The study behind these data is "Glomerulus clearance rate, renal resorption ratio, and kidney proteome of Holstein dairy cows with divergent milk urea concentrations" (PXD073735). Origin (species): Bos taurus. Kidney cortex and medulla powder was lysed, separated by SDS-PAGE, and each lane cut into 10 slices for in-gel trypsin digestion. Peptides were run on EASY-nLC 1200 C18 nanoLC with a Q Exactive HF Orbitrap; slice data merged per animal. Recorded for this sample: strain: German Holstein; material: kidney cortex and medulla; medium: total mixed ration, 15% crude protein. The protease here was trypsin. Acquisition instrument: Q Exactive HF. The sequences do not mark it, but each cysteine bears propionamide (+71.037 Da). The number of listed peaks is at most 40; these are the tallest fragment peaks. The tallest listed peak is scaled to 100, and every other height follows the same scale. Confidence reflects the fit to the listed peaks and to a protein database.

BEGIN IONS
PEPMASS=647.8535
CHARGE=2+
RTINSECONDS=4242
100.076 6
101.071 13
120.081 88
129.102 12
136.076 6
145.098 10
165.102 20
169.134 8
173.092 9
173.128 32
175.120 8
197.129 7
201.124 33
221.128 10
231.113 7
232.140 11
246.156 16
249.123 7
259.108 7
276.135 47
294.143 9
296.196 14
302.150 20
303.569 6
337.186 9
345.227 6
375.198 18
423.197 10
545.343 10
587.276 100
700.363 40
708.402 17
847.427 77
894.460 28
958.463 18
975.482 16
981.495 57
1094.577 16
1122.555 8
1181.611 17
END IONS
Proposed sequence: ISLSGEYSIIGR [0.99]
Modified residues: none
Precursor error: -0.3 ppm
Matched intensity: 30%
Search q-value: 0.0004
Stretches of unproven order: G5-E6, S8-I9
Peaks accounted for:
ion	m/z
immonium Y	136.08
a2	173.13
y1	175.12
b2	201.12
y2	232.14
b3-H2O	296.20
y3	345.23
y5	545.34
y6	708.40
y8	894.46
y9	981.50
y10	1094.58
y11	1181.61